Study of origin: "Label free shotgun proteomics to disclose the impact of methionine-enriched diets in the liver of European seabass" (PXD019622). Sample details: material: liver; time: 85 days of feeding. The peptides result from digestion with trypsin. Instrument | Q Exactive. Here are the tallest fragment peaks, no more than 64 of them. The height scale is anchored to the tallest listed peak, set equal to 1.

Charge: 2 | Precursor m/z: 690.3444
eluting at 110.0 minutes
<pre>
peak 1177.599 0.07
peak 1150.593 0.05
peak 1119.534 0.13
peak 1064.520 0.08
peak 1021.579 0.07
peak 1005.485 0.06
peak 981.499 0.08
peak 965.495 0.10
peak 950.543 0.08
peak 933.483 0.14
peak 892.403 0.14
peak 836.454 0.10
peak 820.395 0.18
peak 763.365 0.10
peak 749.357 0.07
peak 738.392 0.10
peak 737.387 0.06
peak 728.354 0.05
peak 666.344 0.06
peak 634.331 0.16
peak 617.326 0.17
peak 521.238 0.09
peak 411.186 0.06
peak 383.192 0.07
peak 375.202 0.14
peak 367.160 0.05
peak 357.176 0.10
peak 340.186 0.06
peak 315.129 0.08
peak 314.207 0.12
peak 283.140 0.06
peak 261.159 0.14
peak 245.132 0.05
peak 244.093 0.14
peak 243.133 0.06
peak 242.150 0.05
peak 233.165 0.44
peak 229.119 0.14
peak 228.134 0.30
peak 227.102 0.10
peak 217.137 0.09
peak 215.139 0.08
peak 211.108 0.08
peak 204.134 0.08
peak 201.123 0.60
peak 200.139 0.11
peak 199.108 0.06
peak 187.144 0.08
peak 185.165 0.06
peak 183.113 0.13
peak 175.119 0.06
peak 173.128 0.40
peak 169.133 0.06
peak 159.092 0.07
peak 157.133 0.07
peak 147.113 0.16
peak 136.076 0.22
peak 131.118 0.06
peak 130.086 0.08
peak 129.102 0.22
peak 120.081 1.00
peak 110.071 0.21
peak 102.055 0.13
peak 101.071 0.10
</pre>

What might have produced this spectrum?
1) FLNLEELNEMK (0.99)

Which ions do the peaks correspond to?
102.055 -> immonium E | 120.081 -> immonium F | 129.102 -> y1-H2O | 130.086 -> y1-NH3 | 147.113 -> y1 | 233.165 -> a2 | 261.159 -> b2 | 357.176 -> internal-NLE | 375.202 -> b3 | 521.238 -> y4 | 617.326 -> b5 | 728.354 -> b6-H2O | 763.365 -> y6 | 892.403 -> y7 | 1005.485 -> y8 | 1119.534 -> y9

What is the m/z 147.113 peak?
m/z 147.113 corresponds to y1, i.e. the last residue (K), charge 1+.

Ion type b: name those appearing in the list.
b2, b3 and b5.

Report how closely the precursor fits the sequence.
Theory gives m/z 690.3474; the error is then -4.3 ppm.